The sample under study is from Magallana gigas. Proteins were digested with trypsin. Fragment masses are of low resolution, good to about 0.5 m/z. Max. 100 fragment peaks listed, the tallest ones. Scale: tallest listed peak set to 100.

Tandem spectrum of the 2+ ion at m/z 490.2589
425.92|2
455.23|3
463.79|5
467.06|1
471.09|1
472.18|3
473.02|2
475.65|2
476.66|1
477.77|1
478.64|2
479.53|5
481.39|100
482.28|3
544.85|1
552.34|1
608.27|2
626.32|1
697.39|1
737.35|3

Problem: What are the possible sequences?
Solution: ELEEGFKK (99%)

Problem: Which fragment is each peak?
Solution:
481.39: precursor-H2O++
737.35: y_6

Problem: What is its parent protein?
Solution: Protein kinase C and casein kinase substrate in neurons protein 2 (A0A8W8NFN1), residues 129 to 136 (not unique: other genes encoding it, 3).